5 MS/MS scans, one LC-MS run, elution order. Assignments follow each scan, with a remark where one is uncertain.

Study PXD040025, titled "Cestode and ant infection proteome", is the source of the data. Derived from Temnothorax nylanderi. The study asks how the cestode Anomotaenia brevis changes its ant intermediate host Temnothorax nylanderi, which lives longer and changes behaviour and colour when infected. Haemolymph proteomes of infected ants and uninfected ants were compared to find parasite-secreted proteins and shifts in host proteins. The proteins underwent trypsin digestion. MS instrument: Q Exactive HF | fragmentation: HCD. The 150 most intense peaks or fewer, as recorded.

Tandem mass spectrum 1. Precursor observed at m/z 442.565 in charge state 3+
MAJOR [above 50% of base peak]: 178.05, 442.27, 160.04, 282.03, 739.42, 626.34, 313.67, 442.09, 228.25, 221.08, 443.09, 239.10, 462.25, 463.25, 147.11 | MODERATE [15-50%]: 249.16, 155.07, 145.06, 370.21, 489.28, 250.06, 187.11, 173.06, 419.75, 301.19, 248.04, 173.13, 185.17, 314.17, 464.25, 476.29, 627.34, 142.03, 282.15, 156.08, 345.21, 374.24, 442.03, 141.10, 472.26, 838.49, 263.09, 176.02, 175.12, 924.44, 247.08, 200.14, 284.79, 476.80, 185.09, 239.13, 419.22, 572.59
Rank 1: DGDSLVIHKE(+57.02)R
Estimated confidence: low
Also possible: DGDSLVIHK(+57.02)ER (very low); DGDSLVIH(+57.02)KER (very low)
Localization is not certain.
Interpreted peaks under the best match:
ion	m/z
a2	145.06
b2	173.06
y1	175.12
y4++	313.67
y4++ M+1	314.17
y5++	370.21
y6++	419.75
y3-NH3	472.26
y7++	476.29
y7++ M+1	476.80
y3	489.28
y4	626.34
y4 M+1	627.34
y5	739.42
y6	838.49

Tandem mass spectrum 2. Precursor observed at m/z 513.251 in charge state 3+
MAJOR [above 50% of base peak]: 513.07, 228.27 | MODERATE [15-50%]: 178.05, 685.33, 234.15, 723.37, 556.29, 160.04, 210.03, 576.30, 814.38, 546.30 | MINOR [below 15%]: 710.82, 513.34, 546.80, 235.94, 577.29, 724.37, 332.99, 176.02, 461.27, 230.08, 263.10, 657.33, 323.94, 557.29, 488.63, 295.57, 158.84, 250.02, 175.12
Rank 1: VDRGQEEFDNISK with an M+1 precursor
Estimated confidence: high
Molecular formula: C64H101N19O25
Interpreted peaks:
ion	m/z
y2	234.15
y4	461.27
b5	556.29
b5 M+1	557.29
y5	576.30
a6	657.33
b6	685.33
y12-NH3++	710.82
y6	723.37
y6 M+1	724.37
b7	814.38

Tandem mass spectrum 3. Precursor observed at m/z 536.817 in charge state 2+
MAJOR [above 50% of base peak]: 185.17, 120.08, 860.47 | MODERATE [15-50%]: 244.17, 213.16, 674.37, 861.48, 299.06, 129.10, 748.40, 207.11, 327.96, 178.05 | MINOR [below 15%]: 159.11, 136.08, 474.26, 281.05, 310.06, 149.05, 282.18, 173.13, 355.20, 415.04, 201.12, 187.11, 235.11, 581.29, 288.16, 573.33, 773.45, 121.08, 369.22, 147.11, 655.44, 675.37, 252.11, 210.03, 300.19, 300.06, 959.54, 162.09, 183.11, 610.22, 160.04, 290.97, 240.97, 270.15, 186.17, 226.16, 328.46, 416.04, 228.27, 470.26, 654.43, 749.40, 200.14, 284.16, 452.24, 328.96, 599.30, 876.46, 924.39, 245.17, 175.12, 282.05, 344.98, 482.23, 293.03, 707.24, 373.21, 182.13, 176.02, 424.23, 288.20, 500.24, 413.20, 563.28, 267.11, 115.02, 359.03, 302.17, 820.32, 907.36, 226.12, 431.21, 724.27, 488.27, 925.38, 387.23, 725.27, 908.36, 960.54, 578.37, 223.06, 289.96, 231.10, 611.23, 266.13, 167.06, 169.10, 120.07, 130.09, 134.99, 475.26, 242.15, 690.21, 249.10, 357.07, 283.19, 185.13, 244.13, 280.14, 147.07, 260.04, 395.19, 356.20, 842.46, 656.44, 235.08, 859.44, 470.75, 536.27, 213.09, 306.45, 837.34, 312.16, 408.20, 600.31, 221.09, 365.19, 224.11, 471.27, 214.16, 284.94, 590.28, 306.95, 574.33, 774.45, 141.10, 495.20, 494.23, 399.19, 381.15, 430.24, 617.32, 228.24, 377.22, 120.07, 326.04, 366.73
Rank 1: LVSVTVTEPK
Estimated confidence: high
Molecular formula: C48H85N11O16
Interpreted peaks:
ion	m/z
y1-H2O	129.10
y1-NH3	130.09
y1	147.11
a2	185.17
a2 M+1	186.17
b2	213.16
b2 M+1	214.16
y2-H2O	226.16
y2	244.17
y2 M+1	245.17
internal SVT-H2O	270.15
b3-H2O	282.18
b3-H2O M+1	283.19
internal TVT-H2O	284.16
internal SVT	288.16
b3	300.19
internal TVT	302.17
y3-H2O	355.20
y3-H2O M+1	356.20
y3	373.21
y7++	387.23
internal TVTE	431.21
y4	474.26
y4 M+1	475.26
y5	573.33
y5 M+1	574.33
y6	674.37
y6 M+1	675.37
y7	773.45
y7 M+1	774.45
y8-H2O	842.46
y8	860.47
y8 M+1	861.48
y9	959.54
y9 M+1	960.54

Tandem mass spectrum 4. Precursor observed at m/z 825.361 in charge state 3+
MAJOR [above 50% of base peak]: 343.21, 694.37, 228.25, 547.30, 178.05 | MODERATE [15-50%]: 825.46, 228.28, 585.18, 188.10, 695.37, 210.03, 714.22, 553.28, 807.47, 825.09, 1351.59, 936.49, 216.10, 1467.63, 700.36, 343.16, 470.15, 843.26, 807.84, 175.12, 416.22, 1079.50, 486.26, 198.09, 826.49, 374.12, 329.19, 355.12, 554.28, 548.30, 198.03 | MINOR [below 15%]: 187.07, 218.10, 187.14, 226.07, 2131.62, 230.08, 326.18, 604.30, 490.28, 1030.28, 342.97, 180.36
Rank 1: NTLDGLN(+0.98)MFDGTDAC(+57.02)FFHSGPR with an M+1 precursor
Estimated confidence: low
Also possible: NTLDGLNMFDGTDAC(+57.02)FFHSGPR with an M+2 precursor (very low)
A deamidated peptide is hard to tell from a heavier isotope of the unmodified one.
Interpreted peaks under the best match:
ion	m/z
y1	175.12
a2	188.10
b2-H2O	198.09
b2	216.10
y3	329.19
y4	416.22
y5	553.28
y5 M+1	554.28
y6	700.36
y12	1351.59

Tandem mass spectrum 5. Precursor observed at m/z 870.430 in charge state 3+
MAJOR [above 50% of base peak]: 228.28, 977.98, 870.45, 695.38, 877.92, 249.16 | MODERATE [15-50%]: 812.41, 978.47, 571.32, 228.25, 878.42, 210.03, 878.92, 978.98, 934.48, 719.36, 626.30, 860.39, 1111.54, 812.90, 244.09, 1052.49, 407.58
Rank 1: YLETFSIMGEPATAMRDPIFYR with an M+1 precursor
Estimated confidence: fairly high
Molecular formula: C119H178N28O34S2
Interpreted peaks:
ion	m/z
a2	249.16
y5	695.38
y12++	719.36
y14++	812.41
y15++	877.92
y15++ M+1	878.42
y15++ M+2	878.92
y16++	934.48
y17++	977.98